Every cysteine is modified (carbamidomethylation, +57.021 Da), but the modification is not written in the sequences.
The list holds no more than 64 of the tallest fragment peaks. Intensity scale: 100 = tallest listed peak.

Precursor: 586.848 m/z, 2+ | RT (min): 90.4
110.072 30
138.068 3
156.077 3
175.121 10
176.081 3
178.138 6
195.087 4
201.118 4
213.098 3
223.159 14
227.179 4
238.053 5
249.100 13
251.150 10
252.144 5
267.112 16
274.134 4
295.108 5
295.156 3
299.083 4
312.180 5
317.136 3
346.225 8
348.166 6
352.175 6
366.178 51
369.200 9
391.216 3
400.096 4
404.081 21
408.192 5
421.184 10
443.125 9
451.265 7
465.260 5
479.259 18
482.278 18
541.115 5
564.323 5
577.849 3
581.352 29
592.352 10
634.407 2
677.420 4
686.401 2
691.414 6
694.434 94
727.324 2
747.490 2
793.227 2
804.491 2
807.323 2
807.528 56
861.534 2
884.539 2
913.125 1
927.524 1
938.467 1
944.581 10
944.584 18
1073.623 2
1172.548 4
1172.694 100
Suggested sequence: VEHIIVIGHR [99%]
Mods: none | Calculated mass: 1171.6826 Da | Matched intensity: 76% | Bonds covered: 9 of 9 | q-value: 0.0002 | Precursor neutral mass: 1171.681 Da
Fragment assignments: y_1 = 175.121, y_2 = 312.180, y_3 = 369.200, y_4 = 482.278, y_5 = 581.352, y_6 = 694.434, y_7 = 807.528, y_8 = 944.581, y_9 = 1073.623, b_3 = 366.178, b_4 = 479.259, b_5 = 592.352, b_6 = 691.414, b_7 = 804.491, b_8 = 861.534, y_2-NH3 = 295.156, y_3-NH3 = 352.175, y_4-NH3 = 465.260, y_5-NH3 = 564.323, y_6-NH3 = 677.420, b_3-H2O = 348.166, a_4 = 451.265, prec-H2O++ = 577.849, prec = 1172.694, internal GH = 195.087, internal EH-H2O = 249.100, internal HI = 251.150, internal EH = 267.112, imm(H) = 110.072

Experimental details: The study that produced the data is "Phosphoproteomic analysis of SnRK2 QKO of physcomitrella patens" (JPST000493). Sample conditions: organism: Physcomitrella patens. Proteolysis: trypsin. The experiment used TripleTOF 5600 as its mass spectrometer.